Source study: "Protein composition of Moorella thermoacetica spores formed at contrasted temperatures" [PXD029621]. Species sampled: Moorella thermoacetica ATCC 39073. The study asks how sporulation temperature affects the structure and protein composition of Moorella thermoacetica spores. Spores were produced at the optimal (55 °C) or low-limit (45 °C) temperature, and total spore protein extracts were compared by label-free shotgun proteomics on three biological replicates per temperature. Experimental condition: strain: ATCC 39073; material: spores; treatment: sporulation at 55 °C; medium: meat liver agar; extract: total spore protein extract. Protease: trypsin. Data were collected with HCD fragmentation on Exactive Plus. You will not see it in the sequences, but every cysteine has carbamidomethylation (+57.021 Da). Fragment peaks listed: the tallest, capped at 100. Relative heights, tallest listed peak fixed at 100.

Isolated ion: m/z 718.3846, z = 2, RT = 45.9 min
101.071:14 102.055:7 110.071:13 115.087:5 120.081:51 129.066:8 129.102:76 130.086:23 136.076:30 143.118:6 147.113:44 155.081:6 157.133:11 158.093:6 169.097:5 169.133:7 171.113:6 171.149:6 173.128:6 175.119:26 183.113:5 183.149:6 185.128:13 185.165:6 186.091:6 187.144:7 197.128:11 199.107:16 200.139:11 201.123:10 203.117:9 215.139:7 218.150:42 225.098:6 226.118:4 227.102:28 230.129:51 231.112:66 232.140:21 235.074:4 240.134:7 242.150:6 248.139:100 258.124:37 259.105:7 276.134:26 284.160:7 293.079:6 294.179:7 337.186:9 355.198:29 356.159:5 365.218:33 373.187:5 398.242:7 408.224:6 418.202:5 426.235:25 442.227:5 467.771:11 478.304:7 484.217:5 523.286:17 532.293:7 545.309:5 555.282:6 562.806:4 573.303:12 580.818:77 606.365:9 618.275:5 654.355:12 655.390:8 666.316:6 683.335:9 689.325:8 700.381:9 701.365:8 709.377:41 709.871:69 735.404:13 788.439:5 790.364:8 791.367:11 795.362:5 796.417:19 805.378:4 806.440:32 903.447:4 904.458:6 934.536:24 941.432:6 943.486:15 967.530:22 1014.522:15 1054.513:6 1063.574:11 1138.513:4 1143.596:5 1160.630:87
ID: QFPEKAEQLFAK
ID confidence: confident, 99%
Close rivals: none
PTMs: none
Chemical formula: C67H102N16O19
Error: +2.7 ppm
Bond coverage: 11 of 11
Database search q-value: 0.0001
From protein: Pyruvate:ferredoxin oxidoreductase (Moth_0064, Q2RMD6)
Species: Moorella thermoacetica
Measured neutral mass: 1434.755 Da
Residues the ladder does not order: none
Peak identities: a1 (101.071) | E immonium (102.055) | F immonium (120.081) | y1-H2O (129.102) | y1-NH3 (130.086) | y1 (147.113) | PE-CO internal (199.107) | y2-H2O (200.139) | y2-NH3 (201.123) | y2 (218.150) | PE internal (227.102) | QL internal (242.150) | a2 (248.139) | b2-H2O (258.124) | b2-NH3 (259.105) | b2 (276.134) | PEK-H2O internal (337.186) | PEK internal (355.198) | b3-NH3 (356.159) | y3 (365.218) | b3 (373.187) | PEKA internal (426.235) | AEQL internal (442.227) | y8^2 (467.771) | y4 (478.304) | b4-H2O (484.217) | y9-H2O^2 (523.286) | y9^2 (532.293) | y10^2 (580.818) | y5 (606.365) | y11^2 (654.355) | PEKAEQ internal (683.335) | b6 (701.365) | precursor-H2O^2 (709.377) | precursor-NH3^2 (709.871) | y6 (735.404) | y7 (806.440) | y8 (934.536) | b8-NH3 (941.432) | b9-NH3 (1054.513) | y9 (1063.574) | y10-NH3 (1143.596) | y10 (1160.630)